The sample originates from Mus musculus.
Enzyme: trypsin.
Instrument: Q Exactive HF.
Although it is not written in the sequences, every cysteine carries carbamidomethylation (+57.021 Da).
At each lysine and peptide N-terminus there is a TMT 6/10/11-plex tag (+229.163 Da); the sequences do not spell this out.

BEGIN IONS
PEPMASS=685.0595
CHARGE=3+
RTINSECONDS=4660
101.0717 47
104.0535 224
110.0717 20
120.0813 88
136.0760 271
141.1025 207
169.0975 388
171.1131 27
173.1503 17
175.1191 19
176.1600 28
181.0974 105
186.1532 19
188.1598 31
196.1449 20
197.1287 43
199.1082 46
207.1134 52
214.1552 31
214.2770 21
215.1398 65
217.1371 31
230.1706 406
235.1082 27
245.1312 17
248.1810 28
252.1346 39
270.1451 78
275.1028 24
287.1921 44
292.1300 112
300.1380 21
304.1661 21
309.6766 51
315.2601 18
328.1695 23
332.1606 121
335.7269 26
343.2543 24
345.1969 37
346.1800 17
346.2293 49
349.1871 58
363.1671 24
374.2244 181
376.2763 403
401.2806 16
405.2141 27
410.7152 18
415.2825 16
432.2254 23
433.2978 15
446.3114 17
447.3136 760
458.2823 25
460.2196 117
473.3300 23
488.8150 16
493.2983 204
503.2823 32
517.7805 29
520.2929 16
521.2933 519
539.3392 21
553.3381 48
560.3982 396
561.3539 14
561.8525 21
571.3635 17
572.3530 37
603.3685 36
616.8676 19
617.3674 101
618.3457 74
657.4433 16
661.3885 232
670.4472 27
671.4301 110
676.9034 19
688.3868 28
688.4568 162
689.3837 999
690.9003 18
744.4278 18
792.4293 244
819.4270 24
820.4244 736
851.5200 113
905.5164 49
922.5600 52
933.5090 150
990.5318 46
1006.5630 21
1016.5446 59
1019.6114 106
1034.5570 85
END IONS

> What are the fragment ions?
  689.3837 b5
  447.3136 y2
  820.4244 b6
  521.2933 b3
  230.1706 cleaved tag
  376.2763 y1
  560.3982 y3
  169.0975 int PA
  136.0760 Imm-Y
  792.4293 a6
  661.3885 a5
  104.0535 Imm-M
  141.1025 int PA-CO
  493.2983 a3
  374.2244 b2
  688.4568 y4
  933.5090 b7
  332.1606 int SFP
  460.2196 int PAYQ
  851.5200 y5
  292.1300 int YQ
  671.4301 y4-NH3
  1019.6114 y7
  181.0974 int TP-H2O
  120.0813 Imm-F
  1034.5570 b8
  270.1451 int TPA
  618.3457 b4
  215.1398 int IT
  1016.5446 b8-H2O
  207.1134 int SF-CO
  922.5600 y6
  905.5164 a7
  346.2293 a2
  101.0717 Imm-Q
  199.1082 int TP
  287.1921 b1
  197.1287 int IT-H2O
  252.1346 int TPA-H2O
  503.2823 b3-H2O
  235.1082 int SF
  171.1131 int TP-CO
  670.4472 y4-H2O
  405.2141 int YQI
  363.1671 int AYQ
  328.1695 int MIT-H2O
  300.1380 int PAM
  1006.5630 a8
  245.1312 int FP
  346.1800 int MIT

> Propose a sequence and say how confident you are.
1) GSFPAMITPAYQIAK	99%

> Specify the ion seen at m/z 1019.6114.
The peak at m/z 1019.6114 belongs to y7, i.e. the last 7 residues (PAYQIAK), charge 1+.